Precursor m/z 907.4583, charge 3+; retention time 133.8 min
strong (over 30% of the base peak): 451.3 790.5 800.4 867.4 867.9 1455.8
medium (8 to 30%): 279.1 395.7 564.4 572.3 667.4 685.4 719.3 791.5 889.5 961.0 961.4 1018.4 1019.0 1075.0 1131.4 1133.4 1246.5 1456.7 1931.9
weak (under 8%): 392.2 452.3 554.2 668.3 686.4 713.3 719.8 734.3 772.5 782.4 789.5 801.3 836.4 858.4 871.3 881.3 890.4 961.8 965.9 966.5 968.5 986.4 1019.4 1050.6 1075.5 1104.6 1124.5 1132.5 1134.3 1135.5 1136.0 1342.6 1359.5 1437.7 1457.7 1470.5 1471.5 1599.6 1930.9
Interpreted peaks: 451.3 y1 | 564.4 y2 | 790.5 y4 | 395.7 y4²⁺ | 1050.6 y6 | 719.3 y9²⁺ | 961.0 y13²⁺ | 1018.4 y14²⁺ | 1075.0 y15²⁺ | 1124.5 y16²⁺ | 572.3 b7 | 685.4 b8 | 1599.6 b15 | 1930.9 b18 | 965.9 b18²⁺ | 1135.5 b21²⁺ | 1104.6 y7-NH3 | 554.2 b7-H2O | 667.4 b8-H2O | 782.4 b9-H2O | 800.4 b9 or b15²⁺ | 668.3 b8-H2O+i | 686.4 b8+i | 791.5 y4+i | 1931.9 b18+i
Proposed sequence: TAAASAVLDPEEEWEAM[+15.9949]LPELK[+304.2071] [high, 99%]
Modifications: oxidation on M17 and a TMTpro tag on K22 | Molecular formula: C114[13C]7H191N25[15N]2O41S | Cleavages seen: 10 of 21 | Source protein: Condensin complex subunit 1 (NCAPD2, Q15021) | Taxon: Homo sapiens | Neutral mass: 2719.353 Da | Order not shown by the fragments: T1-A6, P10-E13, W14-E15, M17-L18, P19-E20

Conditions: The sample comes from Homo sapiens. Experimental condition: strain: Ramos; material: cells; extract: streptavidin enrichment of probe-labelled proteins (protein-directed ABPP); method: TMT multiplex, MS3, Orbitrap; multiplexed conditions: DMSO or competitors FWG-1A, FWG-1B, FWG-2A, FWG-2B (50 µM, 3 h) followed by alkyne probes FWG-3A, FWG-3B, FWG-4A, FWG-4B (10 µM, 1 h); fraction: 04. Digestion enzyme: trypsin. Fragmented using CID. The fragment scans are low resolution (about ±0.5 m/z).